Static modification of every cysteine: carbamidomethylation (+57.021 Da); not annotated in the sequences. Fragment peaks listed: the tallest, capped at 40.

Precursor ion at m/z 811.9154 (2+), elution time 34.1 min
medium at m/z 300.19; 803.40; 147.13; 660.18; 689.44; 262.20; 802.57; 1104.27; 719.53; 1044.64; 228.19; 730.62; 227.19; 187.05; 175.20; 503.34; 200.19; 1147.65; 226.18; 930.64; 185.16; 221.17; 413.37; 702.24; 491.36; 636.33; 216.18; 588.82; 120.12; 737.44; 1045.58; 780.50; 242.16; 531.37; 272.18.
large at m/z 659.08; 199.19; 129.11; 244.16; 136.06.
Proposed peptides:
  YGMNLNQIADKIDK 99%
Molecular formula: C70H115N19O23S
Calculated monoisotopic mass: 1621.8134 Da
Cleavages seen: 10 of 13
Source protein: 3-isopropylmalate dehydrogenase (leuB, P56933)
Protein positions: 311-324
Stretches of unproven order: N4-L5, A9-D10, K11-I12
Peak annotations: 129.11 y1-H2O; 147.13 y1; 221.17 b2; 244.16 y2-H2O; 262.20 y2; 503.34 y4; 636.33 y11^2+; 689.44 y6; 702.24 y12^2+; 730.62 y13^2+; 802.57 y7; 930.64 y8; 1044.64 y9; 1045.58 y9 13C

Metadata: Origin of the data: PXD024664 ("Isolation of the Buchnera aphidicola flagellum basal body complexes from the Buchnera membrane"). Organism: Buchnera aphidicola str. APS (Acyrthosiphon pisum). Conditions of this sample: strain: APS (symbiont of Acyrthosiphon pisum); material: Buchnera cells isolated from pea aphids; host: Acyrthosiphon pisum line LSR1, 4th instar. The peptides result from digestion with trypsin. MS instrument: Orbitrap Fusion. MS2 resolution: low (0.5 m/z tolerance).